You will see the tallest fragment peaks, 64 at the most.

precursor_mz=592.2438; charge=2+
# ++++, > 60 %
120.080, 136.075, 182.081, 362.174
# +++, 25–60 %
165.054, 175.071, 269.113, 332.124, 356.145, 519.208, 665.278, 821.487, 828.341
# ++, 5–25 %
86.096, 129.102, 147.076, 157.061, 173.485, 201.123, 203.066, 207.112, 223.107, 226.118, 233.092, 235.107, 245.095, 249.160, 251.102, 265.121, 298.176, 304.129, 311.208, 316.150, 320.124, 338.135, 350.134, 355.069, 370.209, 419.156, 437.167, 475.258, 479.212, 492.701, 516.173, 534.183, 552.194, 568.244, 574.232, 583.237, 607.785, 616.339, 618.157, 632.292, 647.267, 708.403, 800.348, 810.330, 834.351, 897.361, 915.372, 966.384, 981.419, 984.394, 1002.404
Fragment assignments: {"182.081": "y1 +Y", "269.113": "y2 +S", "356.145": "y3 +S", "519.208": "y4 +Y", "632.292": "y5 +L", "834.351": "y7 +SD", "981.419": "y8 +F", "203.066": "b2 +DS", "350.134": "b3 +F", "437.167": "b4 +S", "552.194": "b5 +D", "665.278": "b6 +L", "828.341": "b7 +Y", "915.372": "b8 +S", "1002.404": "b9 +S", "251.102": "y2-18", "338.135": "y3-18", "332.124": "b3-18", "419.156": "b4-18", "534.183": "b5-18", "647.267": "b6-18", "810.330": "b7-18", "897.361": "b8-18", "984.394": "b9-18", "175.071": "a2", "800.348": "a7", "583.237": "precursor-18^2", "207.112": "int(SF-28)", "235.107": "int(SF)", "316.150": "int(SDL)", "479.212": "int(SDLY)", "86.096": "immonium L/I", "120.080": "immonium F", "136.075": "immonium Y"}
Plausible peptides:
1. DSFSDLYSSY (prob. 99%)
Modified residues: none; Elemental formula: C53H70N10O21; Theoretical neutral mass: 1182.4717 Da; Precursor error: +1.1 ppm; Intensity explained: 68%; From protein: Nucleoporin NDC1 (NDC1, Q9BTX1); Position in protein: 60-69; Species: Homo sapiens; Residues whose order the peaks leave open: D1-S2
Another precursor seems to contribute: QQLPAGILPM[+15.9949]V, 2+, precursor 591.83. Ions: y2 265.121, y3 362.174, b3 370.209, y4 475.258, b7 708.403, b8 821.487

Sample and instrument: This sample is of Homo sapiens origin. Sample details: run type: fraction series; strain: SK-N-MC expressing HLA-A*02:01; material: cells; health: Ewing sarcoma; treatment: interferon gamma; dose: 100 IU/mL; time: 24 h; extract: HLA class I peptides (bb7.2 immunoprecipitation); fraction: 1. These peptides were analyzed without prior protease digestion. The spectra come from Orbitrap Fusion, and fragmentation was by HCD.